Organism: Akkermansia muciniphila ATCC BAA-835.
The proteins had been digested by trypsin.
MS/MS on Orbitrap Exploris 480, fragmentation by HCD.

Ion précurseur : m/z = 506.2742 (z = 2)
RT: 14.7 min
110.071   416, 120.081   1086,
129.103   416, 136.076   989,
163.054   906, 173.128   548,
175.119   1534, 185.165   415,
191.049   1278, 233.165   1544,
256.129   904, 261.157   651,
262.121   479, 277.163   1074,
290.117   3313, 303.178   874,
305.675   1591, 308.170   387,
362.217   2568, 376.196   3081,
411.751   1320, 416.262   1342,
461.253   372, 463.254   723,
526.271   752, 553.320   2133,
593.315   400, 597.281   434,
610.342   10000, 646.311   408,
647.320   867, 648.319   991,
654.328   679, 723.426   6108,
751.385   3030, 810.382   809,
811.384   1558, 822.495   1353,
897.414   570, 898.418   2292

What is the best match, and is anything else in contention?
FLPQDVHR (99%)

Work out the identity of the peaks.
mz,ion
376.20,y6++
751.39,y6
233.17,a2
175.12,y1
120.08,imm F
526.27,y4
654.33,y5
261.16,b2
110.07,imm H

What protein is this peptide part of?
Type III restriction protein res subunit (Amuc_1522, B2ULF6), residues 467 to 474.

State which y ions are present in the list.
y1, y4, y5 and y6.

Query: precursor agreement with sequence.
Theoretical m/z = 506.2722, thus error = +4.0 ppm.